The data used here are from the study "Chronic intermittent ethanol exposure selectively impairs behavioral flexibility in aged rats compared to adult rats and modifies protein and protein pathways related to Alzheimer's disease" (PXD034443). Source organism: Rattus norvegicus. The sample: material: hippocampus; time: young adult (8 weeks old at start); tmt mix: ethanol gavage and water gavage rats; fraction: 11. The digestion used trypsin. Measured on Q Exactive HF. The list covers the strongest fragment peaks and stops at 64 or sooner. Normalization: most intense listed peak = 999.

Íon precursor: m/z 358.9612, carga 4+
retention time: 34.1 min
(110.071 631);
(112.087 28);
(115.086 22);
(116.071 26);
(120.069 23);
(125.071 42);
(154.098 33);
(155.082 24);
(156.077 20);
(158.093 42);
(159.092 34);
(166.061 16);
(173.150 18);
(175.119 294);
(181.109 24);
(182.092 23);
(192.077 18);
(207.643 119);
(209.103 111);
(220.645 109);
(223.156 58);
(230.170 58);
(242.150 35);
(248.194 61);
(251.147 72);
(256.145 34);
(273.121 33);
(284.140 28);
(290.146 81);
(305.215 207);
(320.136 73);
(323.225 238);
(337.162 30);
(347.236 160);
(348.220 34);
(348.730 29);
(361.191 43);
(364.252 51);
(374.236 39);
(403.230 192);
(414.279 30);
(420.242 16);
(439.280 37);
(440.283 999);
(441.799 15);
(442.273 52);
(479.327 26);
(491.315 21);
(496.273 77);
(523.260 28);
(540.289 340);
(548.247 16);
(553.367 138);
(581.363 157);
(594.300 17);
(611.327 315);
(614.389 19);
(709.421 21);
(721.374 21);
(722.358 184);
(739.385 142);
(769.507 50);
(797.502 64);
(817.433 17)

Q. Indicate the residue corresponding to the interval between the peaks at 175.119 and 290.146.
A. Measured gap 115.027 versus residue mass 115.027: a match to aspartate (D).

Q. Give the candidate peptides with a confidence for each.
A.
* [+304.2071]-IYIQAHIDR, 99%

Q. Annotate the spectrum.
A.
imm(H): 110.07
imm(R-NH3): 112.09
y1-NH3+: 158.09
y1+: 175.12
internal AH-CO: 181.11
internal AH: 209.10
internal IQ: 242.15
y2-NH3+: 273.12
y2+: 290.15
whole tag: 305.22
internal QAH: 337.16
y6-H2O++: 361.19
y3+: 403.23
y4-NH3+: 523.26
y4+: 540.29
a2+: 553.37
b2+: 581.36
y5-NH3+: 594.30
y5+: 611.33
y6-H2O+: 721.37
y6-NH3+: 722.36
y6+: 739.39